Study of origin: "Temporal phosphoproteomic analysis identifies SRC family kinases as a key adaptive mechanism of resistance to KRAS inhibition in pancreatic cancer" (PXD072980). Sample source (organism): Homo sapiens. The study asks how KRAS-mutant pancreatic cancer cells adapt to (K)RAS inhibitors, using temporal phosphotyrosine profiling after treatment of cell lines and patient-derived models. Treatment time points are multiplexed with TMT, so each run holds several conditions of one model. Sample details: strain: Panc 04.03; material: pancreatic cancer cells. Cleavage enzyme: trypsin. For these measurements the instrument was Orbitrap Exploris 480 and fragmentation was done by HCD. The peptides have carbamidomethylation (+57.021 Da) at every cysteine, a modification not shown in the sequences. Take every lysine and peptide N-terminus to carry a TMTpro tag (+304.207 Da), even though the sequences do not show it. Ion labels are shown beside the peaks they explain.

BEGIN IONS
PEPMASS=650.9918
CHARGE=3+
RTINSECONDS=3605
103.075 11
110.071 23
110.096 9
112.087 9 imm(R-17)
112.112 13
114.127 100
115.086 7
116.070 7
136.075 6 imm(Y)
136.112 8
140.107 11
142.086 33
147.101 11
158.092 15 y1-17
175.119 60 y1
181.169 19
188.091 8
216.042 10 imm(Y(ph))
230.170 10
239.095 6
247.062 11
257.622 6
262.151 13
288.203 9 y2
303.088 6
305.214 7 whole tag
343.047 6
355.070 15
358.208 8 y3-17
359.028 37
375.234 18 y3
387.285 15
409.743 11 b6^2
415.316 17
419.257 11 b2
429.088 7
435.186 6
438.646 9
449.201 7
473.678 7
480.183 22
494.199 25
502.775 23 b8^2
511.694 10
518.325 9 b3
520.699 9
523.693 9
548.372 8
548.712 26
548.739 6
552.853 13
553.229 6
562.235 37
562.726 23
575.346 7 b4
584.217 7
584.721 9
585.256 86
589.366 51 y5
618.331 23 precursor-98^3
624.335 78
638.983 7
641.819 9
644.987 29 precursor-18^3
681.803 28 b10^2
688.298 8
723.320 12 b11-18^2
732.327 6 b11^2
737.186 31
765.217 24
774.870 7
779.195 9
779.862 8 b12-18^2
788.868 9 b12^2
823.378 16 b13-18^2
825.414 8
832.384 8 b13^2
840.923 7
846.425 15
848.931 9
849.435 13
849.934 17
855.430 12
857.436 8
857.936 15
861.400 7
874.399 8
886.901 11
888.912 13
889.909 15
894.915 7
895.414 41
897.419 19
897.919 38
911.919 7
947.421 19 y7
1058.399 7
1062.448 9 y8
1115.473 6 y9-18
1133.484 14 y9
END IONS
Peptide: GGVGSRADY[+79.9663]DTLSLR (firm, 99%)
Monoisotopic mass: 1949.9533 Da; Precursor error: +0.2 ppm; Explained intensity: 27%; Backbone bonds with an ion: 11 of 14; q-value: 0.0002; Precursor neutral mass: 1949.954 Da